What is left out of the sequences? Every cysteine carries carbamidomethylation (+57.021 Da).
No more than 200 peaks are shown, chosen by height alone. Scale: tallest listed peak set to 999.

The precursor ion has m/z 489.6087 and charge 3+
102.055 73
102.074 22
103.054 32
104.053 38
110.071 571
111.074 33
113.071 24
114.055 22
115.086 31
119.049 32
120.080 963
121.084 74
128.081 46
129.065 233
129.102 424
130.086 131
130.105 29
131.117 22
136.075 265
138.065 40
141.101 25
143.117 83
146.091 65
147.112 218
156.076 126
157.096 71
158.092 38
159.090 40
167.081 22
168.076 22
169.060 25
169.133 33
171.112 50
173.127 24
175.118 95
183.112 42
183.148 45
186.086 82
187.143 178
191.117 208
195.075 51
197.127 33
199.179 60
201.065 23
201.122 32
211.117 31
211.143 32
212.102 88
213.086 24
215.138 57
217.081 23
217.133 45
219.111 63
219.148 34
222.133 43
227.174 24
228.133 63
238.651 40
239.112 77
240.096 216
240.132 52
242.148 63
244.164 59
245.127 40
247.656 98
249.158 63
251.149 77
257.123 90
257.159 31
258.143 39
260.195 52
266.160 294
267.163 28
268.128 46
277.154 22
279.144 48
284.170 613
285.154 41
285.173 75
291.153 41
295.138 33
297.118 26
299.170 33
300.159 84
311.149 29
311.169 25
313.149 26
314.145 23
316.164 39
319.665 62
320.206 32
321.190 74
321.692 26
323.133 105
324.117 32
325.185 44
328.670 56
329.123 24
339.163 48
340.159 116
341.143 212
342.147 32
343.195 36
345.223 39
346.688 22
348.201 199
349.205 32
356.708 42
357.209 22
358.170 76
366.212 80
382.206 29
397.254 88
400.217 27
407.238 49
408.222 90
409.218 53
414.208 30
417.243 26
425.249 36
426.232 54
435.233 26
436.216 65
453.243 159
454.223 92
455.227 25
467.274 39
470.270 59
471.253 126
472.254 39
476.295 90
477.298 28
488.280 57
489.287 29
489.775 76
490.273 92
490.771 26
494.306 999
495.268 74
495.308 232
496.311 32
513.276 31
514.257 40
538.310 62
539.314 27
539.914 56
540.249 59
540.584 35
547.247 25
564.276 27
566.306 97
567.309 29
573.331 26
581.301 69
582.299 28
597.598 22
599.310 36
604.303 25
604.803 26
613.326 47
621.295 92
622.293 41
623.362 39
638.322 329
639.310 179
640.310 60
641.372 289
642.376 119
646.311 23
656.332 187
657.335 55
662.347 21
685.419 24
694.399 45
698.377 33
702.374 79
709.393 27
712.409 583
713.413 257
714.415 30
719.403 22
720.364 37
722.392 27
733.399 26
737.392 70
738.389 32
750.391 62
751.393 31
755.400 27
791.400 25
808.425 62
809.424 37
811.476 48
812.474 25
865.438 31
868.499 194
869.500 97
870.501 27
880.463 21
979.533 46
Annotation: 147.11 [y1 +K]; 284.17 [y2 +H]; 397.25 [y3 +L]; 494.31 [y4 +P]; 247.66 [y4^2+]; 641.37 [y5 +F]; 321.19 [y5^2+]; 712.41 [y6 +A]; 356.71 [y6^2+]; 811.48 [y7 +V]; 868.50 [y8 +G]; 257.12 [b2 +QQ]; 358.17 [b3 +T]; 471.25 [b4 +L]; 599.31 [b5 +Q]; 656.33 [b6 +G]; 755.40 [b7 +V]; 129.10 [y1-H2O]; 130.09 [y1-NH3]; 266.16 [y2-H2O]; 476.30 [y4-H2O]; 979.53 [y9-NH3]; 239.11 [b2-H2O]; 240.10 [b2-NH3]; 340.16 [b3-H2O]; 341.14 [b3-NH3]; 453.24 [b4-H2O]; 454.22 [b4-NH3]; 581.30 [b5-H2O]; 638.32 [b6-H2O]; 639.31 [b6-NH3]; 737.39 [b7-H2O]; 808.43 [b8-H2O]; 143.12 [int(VA-CO)]; 157.10 [int(GV)]; 158.09 [int(QG-CO)]; 171.11 [int(VA)]; 183.15 [int(PL-CO)]; 186.09 [int(QG)]; 187.14 [int(TL-CO)]; 191.12 [int(AF-CO)]; 197.13 [int(TL-H2O)]; 211.14 [int(PL)]; 215.14 [int(TL)]; 217.13 [int(FP-CO)]; 219.11 [int(AF)]; 228.13 [int(GVA)]; 242.15 [int(LQ)]; 245.13 [int(FP)]; 251.15 [int(LH)]; 285.15 [int(QGV)]; 299.17 [int(LQG)]; 316.16 [int(AFP)]; 325.19 [int(QTL-H2O)]; 343.20 [int(QTL)]; 348.20 [int(PLH)]; 400.22 [int(TLQG)]; 495.27 [int(FPLH)]; 110.07 [imm. H]; 120.08 [imm. F]; 111.07 [imm. H 13C]; 121.08 [imm. F 13C]; 130.11 [y1-H2O 13C]; 267.16 [y2-H2O 13C]; 285.17 [y2 13C]; 321.69 [y5^2+ 13C]; 342.15 [b3-NH3 13C]; 349.21 [int(PLH) 13C]; 357.21 [y6^2+ 13C]; 455.23 [b4-NH3 13C]; 472.25 [b4 13C]; 477.30 [y4-H2O 13C]; 495.31 [y4 13C]; 496.31 [y4 13C2]; 582.30 [b5-H2O 13C]; 640.31 [b6-NH3 13C]; 642.38 [y5 13C]; 657.34 [b6 13C]; 713.41 [y6 13C]; 714.42 [y6 13C2]; 738.39 [b7-H2O 13C]; 809.42 [b8-H2O 13C]; 812.47 [y7 13C]; 869.50 [y8 13C]; 870.50 [y8 13C2]
Sequence: QQTLQGVAFPLHK (prob. 0.99)
Formula: C67H107N19O18
Backbone bonds with an ion: 11 of 12
Protein: Twinfilin-1 (TWF1, A0A671YCK4)
Location: 173-185
Measured neutral mass: 1465.804 Da
Order not shown by the fragments: none

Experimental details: Organism of origin: Sparus aurata. Sample conditions: material: skin mucus; treatment: repeated net-handling. Proteolysis was carried out with trypsin. The instrument used was Q Exactive.